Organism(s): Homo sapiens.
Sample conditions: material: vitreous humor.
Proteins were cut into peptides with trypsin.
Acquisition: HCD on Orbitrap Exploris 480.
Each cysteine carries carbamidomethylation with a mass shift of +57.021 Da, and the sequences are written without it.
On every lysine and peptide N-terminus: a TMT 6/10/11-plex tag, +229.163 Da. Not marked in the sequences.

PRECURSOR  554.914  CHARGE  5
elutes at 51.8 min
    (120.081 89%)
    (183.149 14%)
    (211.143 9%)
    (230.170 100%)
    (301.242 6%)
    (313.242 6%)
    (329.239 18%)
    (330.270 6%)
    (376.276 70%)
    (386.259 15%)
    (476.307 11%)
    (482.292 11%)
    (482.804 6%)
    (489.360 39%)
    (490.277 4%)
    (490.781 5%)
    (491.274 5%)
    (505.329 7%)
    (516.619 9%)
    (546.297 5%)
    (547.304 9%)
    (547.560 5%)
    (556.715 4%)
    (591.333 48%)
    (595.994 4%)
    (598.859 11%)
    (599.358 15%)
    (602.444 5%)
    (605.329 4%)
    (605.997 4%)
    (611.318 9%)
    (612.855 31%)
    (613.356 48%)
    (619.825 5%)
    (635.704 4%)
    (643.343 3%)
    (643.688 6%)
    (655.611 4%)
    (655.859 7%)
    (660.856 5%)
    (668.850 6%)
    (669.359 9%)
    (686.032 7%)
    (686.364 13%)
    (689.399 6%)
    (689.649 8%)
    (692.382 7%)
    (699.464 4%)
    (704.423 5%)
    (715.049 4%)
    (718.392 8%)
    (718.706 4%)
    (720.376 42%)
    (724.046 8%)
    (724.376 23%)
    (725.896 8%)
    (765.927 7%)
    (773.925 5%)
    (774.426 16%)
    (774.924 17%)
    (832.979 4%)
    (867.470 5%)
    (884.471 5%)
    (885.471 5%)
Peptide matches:
* VFDEFKPLVEEPQNLIK with a potassium ion in place of a proton (+37.956 Da); the site is not settled (90%)
Peak labels: intact tag = 230.170, Imm-F = 120.081, y1 = 376.276, b3 = 591.333, b4 = 720.376, y2 = 489.360, b6++ = 612.855, b1 = 329.239, int PL-CO = 183.149, b2 = 476.307, int PL = 211.143, a4 = 692.382, a1 = 301.242, y11++ = 773.925, y3 = 602.444, y4-NH3 = 699.464